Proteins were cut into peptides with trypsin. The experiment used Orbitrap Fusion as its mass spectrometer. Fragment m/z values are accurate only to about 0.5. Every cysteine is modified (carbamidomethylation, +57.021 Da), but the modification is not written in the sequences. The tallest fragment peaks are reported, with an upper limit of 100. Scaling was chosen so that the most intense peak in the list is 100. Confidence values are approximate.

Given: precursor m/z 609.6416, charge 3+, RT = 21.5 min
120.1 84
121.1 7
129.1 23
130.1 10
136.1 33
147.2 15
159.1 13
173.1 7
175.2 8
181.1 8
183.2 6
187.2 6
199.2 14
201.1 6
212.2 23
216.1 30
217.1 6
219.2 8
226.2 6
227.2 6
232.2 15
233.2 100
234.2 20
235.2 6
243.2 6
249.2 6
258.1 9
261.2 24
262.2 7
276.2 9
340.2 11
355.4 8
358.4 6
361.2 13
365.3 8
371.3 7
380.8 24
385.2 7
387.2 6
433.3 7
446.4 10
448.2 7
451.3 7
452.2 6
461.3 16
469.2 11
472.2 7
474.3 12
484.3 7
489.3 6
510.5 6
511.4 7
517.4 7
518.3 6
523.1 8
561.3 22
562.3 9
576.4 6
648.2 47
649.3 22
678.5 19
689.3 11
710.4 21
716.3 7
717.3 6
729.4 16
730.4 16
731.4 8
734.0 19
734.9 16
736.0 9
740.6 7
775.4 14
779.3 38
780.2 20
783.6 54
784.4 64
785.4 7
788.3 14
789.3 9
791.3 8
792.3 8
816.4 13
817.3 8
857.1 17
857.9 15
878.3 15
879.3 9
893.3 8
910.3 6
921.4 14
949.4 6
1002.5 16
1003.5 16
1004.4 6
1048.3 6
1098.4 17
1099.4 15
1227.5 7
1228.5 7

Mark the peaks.
120.1 immonium F, 136.1 immonium Y, 175.2 y1, 181.1 y3 2+, 232.2 y2, 233.2 a2, 243.2 b2-H2O, 261.2 b2, 340.2 b3-H2O, 361.2 y3, 365.3 b6 2+, 472.2 b4, 474.3 y4, 523.1 y14 3+, 561.3 y5, 562.3 y5 13C, 648.2 y6, 649.3 y6 13C, 678.5 y12 2+, 729.4 b6, 734.0 b13 2+, 779.3 y7, 780.2 y7 13C, 784.4 y14 2+, 878.3 y8, 879.3 y8 13C, 949.4 b8, 1098.4 y10, 1099.4 y10 13C, 1227.5 y11, 1228.5 y11 13C

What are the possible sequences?
LFPNKEGYVMSSIEGR, secure, 99%

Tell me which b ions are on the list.
b2, b4, b6, b8 and b13.

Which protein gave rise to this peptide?
Mitotic checkpoint protein BUB3 (Bub3, Q9XYF7, Drosophila melanogaster), residues 187 to 202.

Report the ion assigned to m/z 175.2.
The m/z 175.2 peak is y1, meaning the last residue (R), charge 1+.